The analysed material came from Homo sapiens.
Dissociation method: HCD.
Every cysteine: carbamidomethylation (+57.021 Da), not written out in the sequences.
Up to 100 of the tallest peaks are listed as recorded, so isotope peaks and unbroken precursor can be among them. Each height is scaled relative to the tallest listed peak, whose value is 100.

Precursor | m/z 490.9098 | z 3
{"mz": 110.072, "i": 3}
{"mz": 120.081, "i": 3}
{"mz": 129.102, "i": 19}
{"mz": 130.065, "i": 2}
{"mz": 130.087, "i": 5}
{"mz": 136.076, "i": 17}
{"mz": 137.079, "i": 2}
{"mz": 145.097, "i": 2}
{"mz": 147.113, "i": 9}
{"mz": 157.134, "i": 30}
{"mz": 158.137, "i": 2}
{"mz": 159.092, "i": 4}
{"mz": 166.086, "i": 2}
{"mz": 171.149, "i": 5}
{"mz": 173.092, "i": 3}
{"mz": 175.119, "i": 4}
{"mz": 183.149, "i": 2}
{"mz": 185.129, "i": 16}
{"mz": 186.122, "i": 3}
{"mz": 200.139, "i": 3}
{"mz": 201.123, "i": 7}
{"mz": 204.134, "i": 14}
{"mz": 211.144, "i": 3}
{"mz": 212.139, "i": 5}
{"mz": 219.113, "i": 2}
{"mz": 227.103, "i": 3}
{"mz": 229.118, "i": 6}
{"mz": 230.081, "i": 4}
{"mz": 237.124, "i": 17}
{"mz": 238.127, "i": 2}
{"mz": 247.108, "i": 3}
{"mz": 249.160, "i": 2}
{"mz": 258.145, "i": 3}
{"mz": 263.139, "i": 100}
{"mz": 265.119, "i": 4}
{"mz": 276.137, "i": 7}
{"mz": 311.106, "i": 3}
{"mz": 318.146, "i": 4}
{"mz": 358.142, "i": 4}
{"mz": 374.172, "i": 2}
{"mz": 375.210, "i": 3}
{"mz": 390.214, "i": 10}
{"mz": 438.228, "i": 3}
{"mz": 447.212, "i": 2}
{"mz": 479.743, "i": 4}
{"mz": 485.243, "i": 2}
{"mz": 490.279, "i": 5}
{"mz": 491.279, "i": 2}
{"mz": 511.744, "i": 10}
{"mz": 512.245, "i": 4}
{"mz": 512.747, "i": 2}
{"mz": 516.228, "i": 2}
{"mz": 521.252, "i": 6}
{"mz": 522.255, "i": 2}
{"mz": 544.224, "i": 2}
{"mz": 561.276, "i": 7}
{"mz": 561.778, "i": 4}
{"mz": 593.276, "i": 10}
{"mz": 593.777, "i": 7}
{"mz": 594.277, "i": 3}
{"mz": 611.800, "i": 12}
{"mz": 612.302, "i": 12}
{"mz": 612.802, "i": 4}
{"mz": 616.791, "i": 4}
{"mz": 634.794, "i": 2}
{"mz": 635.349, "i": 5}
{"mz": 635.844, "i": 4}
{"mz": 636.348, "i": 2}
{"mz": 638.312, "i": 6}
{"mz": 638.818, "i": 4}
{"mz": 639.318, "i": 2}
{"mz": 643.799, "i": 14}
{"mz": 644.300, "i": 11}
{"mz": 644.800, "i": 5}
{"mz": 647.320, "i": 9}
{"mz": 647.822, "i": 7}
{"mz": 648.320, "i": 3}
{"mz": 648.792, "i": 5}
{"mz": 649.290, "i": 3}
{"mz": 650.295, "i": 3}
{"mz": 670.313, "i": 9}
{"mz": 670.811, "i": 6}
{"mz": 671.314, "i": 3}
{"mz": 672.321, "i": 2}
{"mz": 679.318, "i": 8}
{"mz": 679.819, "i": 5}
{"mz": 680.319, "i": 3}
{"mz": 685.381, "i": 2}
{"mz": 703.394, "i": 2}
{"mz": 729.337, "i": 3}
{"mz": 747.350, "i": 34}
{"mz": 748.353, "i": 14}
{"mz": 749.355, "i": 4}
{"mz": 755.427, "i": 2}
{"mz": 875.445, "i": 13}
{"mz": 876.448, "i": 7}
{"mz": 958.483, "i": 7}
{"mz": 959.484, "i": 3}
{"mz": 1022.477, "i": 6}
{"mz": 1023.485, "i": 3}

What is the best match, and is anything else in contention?
LATYM(ox)KPEMWGK, probability 0.99

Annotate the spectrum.
129.102 y1-H2O; 130.087 y1-NH3; 136.076 imm Y; 137.079 imm Y+i; 145.097 internal AT-CO; 147.113 y1; 157.134 a2; 158.137 a2+i; 159.092 imm W; 173.092 internal AT; 185.129 b2; 186.122 y2-H2O; 204.134 y2; 227.103 internal PE; 237.124 internal TY-CO; 238.127 internal TY-CO+i; 247.108 internal TY-H2O; 265.119 internal TY; 276.137 internal M(ox)K; 311.106 internal YM(ox); 358.142 internal PEM; 390.214 y3; 438.228 y7²⁺; 479.743 y8-CH4SO²⁺; 511.744 y8²⁺; 512.245 y8²⁺+i; 512.747 y8²⁺+2i; 521.252 y4; 522.255 y4+i; 544.224 internal PEMW; 561.276 y9-CH4SO²⁺; 561.778 y9-CH4SO²⁺+i; 593.276 y9²⁺; 593.777 y9²⁺+i; 594.277 y9²⁺+2i; 611.800 y10-CH4SO²⁺; 612.302 y10-CH4SO²⁺+i; 612.802 y10-CH4SO²⁺+2i; 634.794 y10-H2O²⁺; 643.799 y10²⁺; 644.300 y10²⁺+i; 644.800 y10²⁺+2i; 647.320 y11-CH4SO²⁺; 647.822 y11-CH4SO²⁺+i; 648.320 y11-CH4SO²⁺+2i; 650.295 y5; 670.313 y11-H2O²⁺; 670.811 y11-H2O²⁺+i; 671.314 y11-H2O²⁺+2i; 679.318 y11²⁺; 679.819 y11²⁺+i; 680.319 y11²⁺+2i; 729.337 y6-H2O; 747.350 y6; 748.353 y6+i; 749.355 y6+2i; 875.445 y7; 876.448 y7+i; 958.483 y8-CH4SO; 959.484 y8-CH4SO+i; 1022.477 y8; 1023.485 y8+i

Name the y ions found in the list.
y1, y2, y3, y4, y5, y6, y7, y8, y9, y10 and y11.

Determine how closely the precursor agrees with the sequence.
Theoretical m/z 490.9088; mass error +2.0 ppm.

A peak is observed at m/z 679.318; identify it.
The peak at m/z 679.318 comes from y11²⁺, that is, the last 11 residues (ATYMKPEMWGK), charge 2+.

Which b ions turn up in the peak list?
b2.